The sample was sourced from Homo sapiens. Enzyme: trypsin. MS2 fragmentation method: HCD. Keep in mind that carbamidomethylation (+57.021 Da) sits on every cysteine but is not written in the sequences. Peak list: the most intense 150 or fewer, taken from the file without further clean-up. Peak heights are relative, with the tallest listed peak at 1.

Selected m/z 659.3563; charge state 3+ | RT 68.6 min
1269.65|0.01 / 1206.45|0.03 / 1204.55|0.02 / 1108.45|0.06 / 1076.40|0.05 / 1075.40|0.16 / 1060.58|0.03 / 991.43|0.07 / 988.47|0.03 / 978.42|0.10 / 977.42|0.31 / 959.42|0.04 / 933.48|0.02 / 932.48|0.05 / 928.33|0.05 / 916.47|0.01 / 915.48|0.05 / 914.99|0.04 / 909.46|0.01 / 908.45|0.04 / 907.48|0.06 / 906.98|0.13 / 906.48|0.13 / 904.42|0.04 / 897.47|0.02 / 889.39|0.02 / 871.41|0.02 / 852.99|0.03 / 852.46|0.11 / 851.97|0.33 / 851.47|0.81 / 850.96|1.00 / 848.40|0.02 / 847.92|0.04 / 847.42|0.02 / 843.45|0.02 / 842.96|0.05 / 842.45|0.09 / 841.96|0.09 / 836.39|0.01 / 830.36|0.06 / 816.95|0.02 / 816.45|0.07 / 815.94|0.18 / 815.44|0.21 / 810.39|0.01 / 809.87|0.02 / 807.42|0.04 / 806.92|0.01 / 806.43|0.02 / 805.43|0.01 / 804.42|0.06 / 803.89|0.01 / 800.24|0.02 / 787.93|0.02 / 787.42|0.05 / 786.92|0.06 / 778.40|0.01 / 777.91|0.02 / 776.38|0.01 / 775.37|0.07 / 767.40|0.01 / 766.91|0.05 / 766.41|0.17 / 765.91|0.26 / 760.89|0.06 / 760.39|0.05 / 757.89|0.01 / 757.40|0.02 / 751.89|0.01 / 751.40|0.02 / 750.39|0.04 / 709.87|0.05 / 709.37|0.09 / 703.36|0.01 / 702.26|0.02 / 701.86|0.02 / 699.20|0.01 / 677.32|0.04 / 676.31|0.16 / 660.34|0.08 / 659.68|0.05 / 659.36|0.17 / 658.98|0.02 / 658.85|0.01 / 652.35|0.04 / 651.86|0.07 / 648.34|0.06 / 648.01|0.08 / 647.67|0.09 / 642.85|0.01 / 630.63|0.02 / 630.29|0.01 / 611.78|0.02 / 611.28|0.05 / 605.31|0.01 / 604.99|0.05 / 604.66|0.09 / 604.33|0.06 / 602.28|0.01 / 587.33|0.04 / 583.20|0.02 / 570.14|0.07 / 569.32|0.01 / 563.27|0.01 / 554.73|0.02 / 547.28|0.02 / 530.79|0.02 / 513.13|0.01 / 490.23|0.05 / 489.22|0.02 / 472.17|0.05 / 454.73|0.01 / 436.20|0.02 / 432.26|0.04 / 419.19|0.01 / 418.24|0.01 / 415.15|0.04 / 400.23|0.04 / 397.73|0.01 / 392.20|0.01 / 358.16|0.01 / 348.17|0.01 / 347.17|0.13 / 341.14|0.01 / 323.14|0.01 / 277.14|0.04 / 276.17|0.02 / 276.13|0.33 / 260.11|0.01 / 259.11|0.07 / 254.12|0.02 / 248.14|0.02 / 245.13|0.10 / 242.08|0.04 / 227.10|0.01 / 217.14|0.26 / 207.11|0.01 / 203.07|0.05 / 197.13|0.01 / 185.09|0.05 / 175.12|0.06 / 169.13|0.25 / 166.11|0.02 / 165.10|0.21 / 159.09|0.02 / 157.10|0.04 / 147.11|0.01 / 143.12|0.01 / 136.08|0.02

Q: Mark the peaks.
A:
| m/z | ion |
|---|---|
| 147.11 | y1 |
| 248.14 | a2 |
| 259.11 | b2-NH3 |
| 260.11 | b2-NH3 13C |
| 276.13 | b2 |
| 277.14 | b2 13C |
| 347.17 | b3 |
| 348.17 | b3 13C |
| 432.26 | y3 |
| 530.79 | y8++ |
| 547.28 | y4 |
| 587.33 | y9++ |
| 642.85 | y10-H2O++ |
| 651.86 | y10++ |
| 659.36 | parent+++ |
| 709.37 | y11++ |
| 709.87 | y11++ 13C |
| 757.40 | y12-NH3++ |
| 765.91 | y12++ |
| 766.41 | y12++ 13C |
| 766.91 | y12++ 13C2 |
| 804.42 | y6 |
| 806.43 | y13-H2O++ |
| 806.92 | y13-NH3++ |
| 815.44 | y13++ |
| 815.94 | y13++ 13C |
| 816.45 | y13++ 13C2 |
| 816.95 | y13++ 13C3 |
| 850.96 | b14++ |
| 851.47 | b14++ 13C |
| 851.97 | b14++ 13C2 |
| 852.46 | b14++ 13C3 |
| 914.99 | y15++ |
| 915.48 | b15++ |
| 932.48 | y7 |
| 933.48 | y7 13C |
| 1060.58 | y8 |

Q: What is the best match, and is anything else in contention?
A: FQAVLDELKQKEDREK (confidence 0.99)
Probable co-eluting peptide: GSERPSTSSVSEVWAEDR, charge 3, m/z 660.31; its peaks: y1 175.12, y3 419.19, y4 490.23, y5 676.31, y6 775.37, b10 988.47, b12 1204.55